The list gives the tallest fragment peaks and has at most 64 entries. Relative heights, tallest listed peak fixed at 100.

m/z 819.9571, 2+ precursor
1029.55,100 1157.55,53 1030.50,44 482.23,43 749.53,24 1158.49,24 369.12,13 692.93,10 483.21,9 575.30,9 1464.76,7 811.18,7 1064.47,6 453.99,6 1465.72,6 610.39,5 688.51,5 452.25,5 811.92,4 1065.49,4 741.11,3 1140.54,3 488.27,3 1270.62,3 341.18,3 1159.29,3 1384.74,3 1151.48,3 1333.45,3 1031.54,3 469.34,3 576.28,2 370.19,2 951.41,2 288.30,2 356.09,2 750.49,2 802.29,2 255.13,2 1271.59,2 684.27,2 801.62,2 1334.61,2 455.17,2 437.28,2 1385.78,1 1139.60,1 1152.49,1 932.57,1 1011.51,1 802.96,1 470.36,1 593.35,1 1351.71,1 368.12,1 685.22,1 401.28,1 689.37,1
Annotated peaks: 255.13 (b2), 288.30 (y2), 341.18 (a3), 369.12 (b3), 370.19 (b3 M+1), 401.28 (y3), 482.23 (b4), 483.21 (b4 M+1), 488.27 (y4), 575.30 (y5), 576.28 (y5 M+1), 610.39 (b5), 688.51 (y6), 692.93 (y12 2+), 749.53 (y13 2+), 951.41 (b8), 1011.51 (y9-H2O), 1029.55 (y9), 1030.50 (y9 M+1), 1064.47 (b9), 1065.49 (b9 M+1), 1139.60 (y10-H2O), 1140.54 (y10-NH3), 1151.48 (b10), 1152.49 (b10 M+1), 1157.55 (y10), 1158.49 (y10 M+1), 1270.62 (y11), 1271.59 (y11 M+1), 1384.74 (y12), 1385.78 (y12 M+1), 1464.76 (b13), 1465.72 (b13 M+1)
Match: (+42.01)-VINIQPDEISSIIR, confident
Modifications: acetylation on the N-terminus
Molecular formula: C72H123N19O24
Backbone bonds with an ion: 11 of 13
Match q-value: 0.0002
Order not shown by the fragments: P6-E8

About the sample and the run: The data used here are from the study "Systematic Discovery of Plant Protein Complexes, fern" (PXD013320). Material from Ceratopteris richardii was analysed. The sample: run type: fraction series; material: frond extract; extract: native extract, size exclusion chromatography. Cleavage enzyme: trypsin. Measured on Orbitrap Fusion. MS2 resolution: low (0.5 m/z tolerance).